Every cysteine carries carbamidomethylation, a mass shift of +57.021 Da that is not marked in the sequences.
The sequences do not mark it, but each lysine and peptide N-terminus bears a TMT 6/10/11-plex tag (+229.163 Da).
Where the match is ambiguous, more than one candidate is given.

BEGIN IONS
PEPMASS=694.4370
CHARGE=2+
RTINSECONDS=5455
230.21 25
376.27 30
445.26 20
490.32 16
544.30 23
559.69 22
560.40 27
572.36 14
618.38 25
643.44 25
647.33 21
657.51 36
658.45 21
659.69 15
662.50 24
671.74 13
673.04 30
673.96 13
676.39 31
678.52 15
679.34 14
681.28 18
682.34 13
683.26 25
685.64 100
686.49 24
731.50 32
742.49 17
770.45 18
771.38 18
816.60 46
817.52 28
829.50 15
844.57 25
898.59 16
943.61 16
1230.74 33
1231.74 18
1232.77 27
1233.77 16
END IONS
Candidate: SQVLLQNK
Estimated probability: 0.99
Lower-ranked matches: none in contention
PTMs: only the fixed ones
Elemental formula: C56[13C]8H112N14[15N]2O17
Calculated monoisotopic mass: 1386.8600 Da
Error: -0.4 ppm
Cleavages seen: 6 of 7
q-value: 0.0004
Protein: PMS1 protein homolog 1 (PMS1, P54277)
Position in protein: 315-322
Order taken from the database: S1-Q2
Ion assignments: 376.27 [y_1]; 445.26 [b_2]; 490.32 [y_2]; 544.30 [b_3]; 618.38 [y_3]; 657.51 [b_4]; 658.45 [b_4 isotope]; 685.64 [precursor-H2O^2+]; 731.50 [y_4]; 742.49 [a_5]; 770.45 [b_5]; 844.57 [y_5]; 898.59 [b_6]; 943.61 [y_6]

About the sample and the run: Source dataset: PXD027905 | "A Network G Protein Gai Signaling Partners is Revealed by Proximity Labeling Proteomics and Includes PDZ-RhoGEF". Derived from Homo sapiens. The digesting enzyme was trypsin. MS2 spectra: CID, acquired on Orbitrap Fusion. Fragment tolerance: 0.5 m/z.